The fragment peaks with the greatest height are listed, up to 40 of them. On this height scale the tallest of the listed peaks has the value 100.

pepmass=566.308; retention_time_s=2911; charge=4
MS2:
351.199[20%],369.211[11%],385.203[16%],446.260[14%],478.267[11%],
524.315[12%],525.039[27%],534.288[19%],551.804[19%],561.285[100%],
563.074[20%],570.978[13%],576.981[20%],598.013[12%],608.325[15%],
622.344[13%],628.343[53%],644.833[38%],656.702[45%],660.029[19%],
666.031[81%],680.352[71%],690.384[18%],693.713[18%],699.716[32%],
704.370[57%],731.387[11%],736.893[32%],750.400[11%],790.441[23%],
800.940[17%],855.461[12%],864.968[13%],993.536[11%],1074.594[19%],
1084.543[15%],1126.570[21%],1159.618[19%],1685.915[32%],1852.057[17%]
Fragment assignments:
  369.21 int PGIT
  478.27 b_9++
  534.29 y_5
  551.80 b_10++
  576.98 b_16+++
  628.34 b_18+++
  644.83 b_12++
  666.03 b_19+++
  680.35 b_13++
  699.72 b_20+++
  736.89 b_14++
  790.44 y_7
  800.94 b_15++
  864.97 b_16++
  1074.59 y_19++
  1159.62 b_11
Putative peptide: GGVKVERQTFGEAIKQPGITF (high)
Matched intensity: 47%; Backbone bonds with an ion: 12 of 20; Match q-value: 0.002; From protein: Cathepsin D (Cadr_000030493, A0A5N4BY99); Location: 168-188; Neutral mass: 2261.203 Da; Stretches of unproven order: V3-T9, P17-G18

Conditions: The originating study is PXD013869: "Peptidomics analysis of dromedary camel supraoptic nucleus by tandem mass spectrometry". Material from Camelus dromedarius was analysed. Seasonal peptidomics of the dromedary camel supraoptic nucleus, part of a study linking hypothalamo-neurohypophyseal system adaptation to summer dehydration. Tissue extracts from summer (n=3) and winter (n=4) animals were pooled by season, fractionated by HPLC, and peptide-containing fractions were characterized by LC-MS/MS for qualitative comparison. The sample: run type: fraction series; material: supraoptic nucleus; setting: winter; extract: aqueous 2,5-dihydroxybenzoic acid extract, C18 HPLC fraction. The experiment did not involve protease digestion of the sample. For these measurements the instrument was impact HD.